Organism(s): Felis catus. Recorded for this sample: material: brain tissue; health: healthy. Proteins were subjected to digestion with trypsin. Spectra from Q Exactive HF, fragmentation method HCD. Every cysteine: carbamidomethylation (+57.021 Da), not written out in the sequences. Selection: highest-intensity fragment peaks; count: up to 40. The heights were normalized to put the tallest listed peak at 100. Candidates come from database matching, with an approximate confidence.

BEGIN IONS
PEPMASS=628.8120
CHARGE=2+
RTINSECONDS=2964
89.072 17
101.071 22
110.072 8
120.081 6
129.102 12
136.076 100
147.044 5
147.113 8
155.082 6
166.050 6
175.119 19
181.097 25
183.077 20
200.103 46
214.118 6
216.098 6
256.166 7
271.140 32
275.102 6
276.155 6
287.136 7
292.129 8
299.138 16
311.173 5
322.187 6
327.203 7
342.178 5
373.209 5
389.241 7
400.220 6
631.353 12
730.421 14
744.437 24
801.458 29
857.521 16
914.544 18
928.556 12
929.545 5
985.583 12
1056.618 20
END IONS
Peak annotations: 101.07 [imm(Q)]; 120.08 [imm(F)]; 129.10 [y1-H2O]; 136.08 [imm(Y)]; 147.11 [y1]; 275.10 [b2-NH3]; 276.16 [y2]; 292.13 [b2]; 327.20 [int NVI]; 389.24 [y3]
First choice: YQESFNVIEK
Probability: 0.90
PTMs: none
Elemental formula: C57H85N13O19
Monoisotopic mass: 1255.6085 Da
Precursor mass error: +0.8 ppm
Share of listed intensity explained: 30%
Backbone bonds with an ion: 4 of 9
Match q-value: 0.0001
Protein: Enoyl-CoA hydratase 1 (ECH1, A0ABI8AAK7)
Protein's organism: Felis catus
Observed mass: 1255.609 Da
Residues the ladder does not order: Y1-Q2, E3-V7
Probably co-isolated: LSQALGNVTVVR (2+), giving 175.12 [y1]; 400.22 [b4]; 744.44 [y7]; 857.52 [y8]; 928.56 [y9]; 1056.62 [y10]